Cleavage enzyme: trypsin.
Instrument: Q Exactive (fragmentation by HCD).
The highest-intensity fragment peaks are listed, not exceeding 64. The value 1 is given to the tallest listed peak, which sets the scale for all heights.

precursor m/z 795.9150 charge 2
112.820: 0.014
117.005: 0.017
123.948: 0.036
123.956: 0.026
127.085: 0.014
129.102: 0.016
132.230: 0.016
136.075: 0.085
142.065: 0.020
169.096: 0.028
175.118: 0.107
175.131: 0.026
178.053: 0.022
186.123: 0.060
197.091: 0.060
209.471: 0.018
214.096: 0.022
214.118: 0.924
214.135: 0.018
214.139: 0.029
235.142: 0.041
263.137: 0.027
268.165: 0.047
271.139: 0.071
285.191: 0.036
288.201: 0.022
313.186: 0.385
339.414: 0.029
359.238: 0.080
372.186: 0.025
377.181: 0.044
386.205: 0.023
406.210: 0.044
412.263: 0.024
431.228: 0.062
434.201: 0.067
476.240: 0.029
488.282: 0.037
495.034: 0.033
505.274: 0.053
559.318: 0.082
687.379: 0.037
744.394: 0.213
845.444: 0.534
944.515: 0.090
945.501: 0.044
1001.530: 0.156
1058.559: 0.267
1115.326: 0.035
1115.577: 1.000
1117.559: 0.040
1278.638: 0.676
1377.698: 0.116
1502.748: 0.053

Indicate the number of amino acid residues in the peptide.
16 residues.

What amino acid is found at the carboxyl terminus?
The residue is arginine (R).

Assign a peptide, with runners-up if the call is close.
VNVYGGGVTGQAEAIR (prob. 0.99)

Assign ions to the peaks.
{"136.075": "imm Y", "175.118": "y1", "186.123": "a2", "197.091": "b2-NH3", "214.118": "b2", "235.142": "int. VY-CO", "263.137": "int. VY", "271.139": "int. GGGV", "285.191": "a3", "288.201": "y2", "313.186": "b3", "359.238": "y3", "377.181": "int. NVY", "386.205": "int. VTGQ", "434.201": "int. NVYG", "488.282": "y4", "559.318": "y5", "687.379": "y6", "744.394": "y7", "845.444": "y8", "944.515": "y9", "1001.530": "y10", "1058.559": "y11", "1115.577": "y12", "1278.638": "y13", "1377.698": "y14"}

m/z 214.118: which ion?
m/z 214.118: b2, the first 2 residues (VN), charge 1+.

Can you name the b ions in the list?
b2 and b3.

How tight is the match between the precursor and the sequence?
m/z (calc) = 795.9154; error = -0.5 ppm.

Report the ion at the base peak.
m/z 1115.577 = y12; the last 12 residues (GGGVTGQAEAIR), charge 1+.